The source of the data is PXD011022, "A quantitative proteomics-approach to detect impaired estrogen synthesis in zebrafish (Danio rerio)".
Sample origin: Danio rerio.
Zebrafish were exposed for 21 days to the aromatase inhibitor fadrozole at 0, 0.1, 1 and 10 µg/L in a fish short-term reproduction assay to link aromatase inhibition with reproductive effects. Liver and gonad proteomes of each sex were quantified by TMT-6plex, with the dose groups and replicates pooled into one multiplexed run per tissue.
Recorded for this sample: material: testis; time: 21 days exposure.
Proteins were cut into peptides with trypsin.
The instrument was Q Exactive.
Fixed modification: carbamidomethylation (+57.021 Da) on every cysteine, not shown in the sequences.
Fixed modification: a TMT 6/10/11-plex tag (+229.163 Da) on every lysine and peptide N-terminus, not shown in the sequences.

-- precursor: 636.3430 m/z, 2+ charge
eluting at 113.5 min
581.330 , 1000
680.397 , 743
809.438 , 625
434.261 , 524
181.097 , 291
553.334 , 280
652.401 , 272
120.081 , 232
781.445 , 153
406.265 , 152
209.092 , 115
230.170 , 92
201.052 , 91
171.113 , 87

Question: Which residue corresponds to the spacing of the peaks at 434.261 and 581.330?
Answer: The difference is 147.069, which corresponds to phenylalanine (F), residue mass 147.068.

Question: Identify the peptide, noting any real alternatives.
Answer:
* GFFVEPTVF	0.98

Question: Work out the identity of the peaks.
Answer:
  120.081 Imm-F
  230.170 intact tag
  406.265 a2
  434.261 b2
  553.334 a3
  581.330 b3
  652.401 a4
  680.397 b4
  781.445 a5
  809.438 b5

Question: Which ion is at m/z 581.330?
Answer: The ion observed at m/z 581.330 is b3. It represents the first 3 residues (GFF), charge 1+.

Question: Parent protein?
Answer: Retinal dehydrogenase 2 (aldh1a2, Q90XS8), residues 396 to 404.

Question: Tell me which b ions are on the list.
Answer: b2, b3, b4 and b5.